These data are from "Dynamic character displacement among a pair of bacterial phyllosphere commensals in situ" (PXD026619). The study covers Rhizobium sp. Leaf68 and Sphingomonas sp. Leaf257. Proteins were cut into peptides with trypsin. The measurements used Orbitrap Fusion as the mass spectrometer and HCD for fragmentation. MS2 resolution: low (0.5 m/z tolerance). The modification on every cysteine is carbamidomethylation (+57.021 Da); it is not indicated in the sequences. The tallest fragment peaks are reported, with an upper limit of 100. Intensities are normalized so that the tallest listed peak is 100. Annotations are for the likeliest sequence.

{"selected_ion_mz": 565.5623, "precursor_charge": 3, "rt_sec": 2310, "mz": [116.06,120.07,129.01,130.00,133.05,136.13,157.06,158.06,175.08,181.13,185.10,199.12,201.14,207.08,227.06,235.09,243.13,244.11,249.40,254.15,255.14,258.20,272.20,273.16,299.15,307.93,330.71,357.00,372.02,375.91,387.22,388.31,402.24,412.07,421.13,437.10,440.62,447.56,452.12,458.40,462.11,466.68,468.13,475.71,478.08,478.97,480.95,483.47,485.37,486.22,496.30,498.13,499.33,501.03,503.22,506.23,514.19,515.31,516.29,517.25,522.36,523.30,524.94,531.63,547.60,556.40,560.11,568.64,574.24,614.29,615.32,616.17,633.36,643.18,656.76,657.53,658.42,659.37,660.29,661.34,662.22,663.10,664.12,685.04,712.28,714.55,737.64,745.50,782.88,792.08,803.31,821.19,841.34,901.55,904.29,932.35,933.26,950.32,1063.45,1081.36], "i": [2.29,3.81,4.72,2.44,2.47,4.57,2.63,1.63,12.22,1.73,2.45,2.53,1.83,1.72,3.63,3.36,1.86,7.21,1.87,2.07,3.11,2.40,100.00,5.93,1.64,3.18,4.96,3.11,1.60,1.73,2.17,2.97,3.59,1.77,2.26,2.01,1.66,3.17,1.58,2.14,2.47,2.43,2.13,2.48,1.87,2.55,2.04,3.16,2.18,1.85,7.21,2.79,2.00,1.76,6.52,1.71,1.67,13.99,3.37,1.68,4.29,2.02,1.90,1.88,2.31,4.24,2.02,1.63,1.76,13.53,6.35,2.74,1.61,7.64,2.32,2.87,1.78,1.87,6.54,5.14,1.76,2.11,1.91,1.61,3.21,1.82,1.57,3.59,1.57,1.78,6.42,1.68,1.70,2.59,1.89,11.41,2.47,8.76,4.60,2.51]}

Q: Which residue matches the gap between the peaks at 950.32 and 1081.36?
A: For a gap of 131.04, the match is methionine (M), with residue mass 131.04.

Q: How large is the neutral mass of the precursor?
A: It is 1693.665 Da, since (m/z − 1.00728) × 3 gives that value.

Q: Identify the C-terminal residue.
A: R, arginine.

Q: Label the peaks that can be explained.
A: 175.08 y1 +R, 272.20 y2 +P, 387.22 y3 +D, 515.31 y4 +Q, 614.29 y5 +V, 745.50 y6 +M, 950.32 b7, 475.71 b7++, 1081.36 b8 +M, 712.28 b11++ +VQD, 932.35 b7-H2O, 120.07 immonium F, 516.29 y4 M+1, 615.32 y5 M+1, 933.26 b7-H2O M+1

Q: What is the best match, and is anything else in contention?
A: ECSHFCEMVQDPR
P(correct): 0.99
Runners-up: none in contention

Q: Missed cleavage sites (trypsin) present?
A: No site was missed.

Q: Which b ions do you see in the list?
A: b7, b8 and b11.

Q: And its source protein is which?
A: Pyruvate dehydrogenase [ubiquinone] (poxB, A0ABU5LSY9, Sphingomonas sanguinis), residues 123 to 135.

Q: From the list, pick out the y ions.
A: y1, y2, y3, y4, y5 and y6.